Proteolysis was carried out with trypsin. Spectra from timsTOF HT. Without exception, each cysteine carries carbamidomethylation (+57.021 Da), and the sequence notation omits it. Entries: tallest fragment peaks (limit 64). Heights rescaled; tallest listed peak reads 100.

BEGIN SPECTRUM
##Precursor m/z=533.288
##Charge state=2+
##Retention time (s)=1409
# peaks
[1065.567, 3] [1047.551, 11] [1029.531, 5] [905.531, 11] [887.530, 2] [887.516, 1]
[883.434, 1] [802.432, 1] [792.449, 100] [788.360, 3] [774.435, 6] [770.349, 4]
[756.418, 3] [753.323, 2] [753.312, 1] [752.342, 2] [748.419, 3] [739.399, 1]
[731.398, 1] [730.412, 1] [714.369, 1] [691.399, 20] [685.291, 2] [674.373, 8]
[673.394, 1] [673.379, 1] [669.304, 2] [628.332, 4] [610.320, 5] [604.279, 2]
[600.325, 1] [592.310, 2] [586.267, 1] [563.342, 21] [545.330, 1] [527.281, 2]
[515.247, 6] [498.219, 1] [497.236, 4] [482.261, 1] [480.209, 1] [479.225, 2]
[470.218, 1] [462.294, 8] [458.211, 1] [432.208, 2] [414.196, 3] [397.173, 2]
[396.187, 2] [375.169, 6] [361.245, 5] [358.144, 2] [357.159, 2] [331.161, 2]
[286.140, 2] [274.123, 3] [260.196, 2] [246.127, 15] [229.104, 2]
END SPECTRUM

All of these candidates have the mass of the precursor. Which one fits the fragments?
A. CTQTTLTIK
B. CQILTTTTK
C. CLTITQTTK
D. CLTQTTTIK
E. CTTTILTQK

It's D: CLTQTTTIK.

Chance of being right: 99%
Peaks accounted for: a2 at 246.127, y2 at 260.196, b2 at 274.123, internal TQT at 331.161, b3-H2O at 357.159, y3 at 361.245, b3 at 375.169, internal TQTT at 432.208, y4 at 462.294, y5-H2O at 545.330, y5 at 563.342, b5-H2O at 586.267, b5 at 604.279, y6-H2O at 673.394, y6-NH3 at 674.373, y6 at 691.399, y7-H2O at 774.435, b7-H2O at 788.360, y7 at 792.449, y8-H2O at 887.516, y8 at 905.531, precursor at 1065.567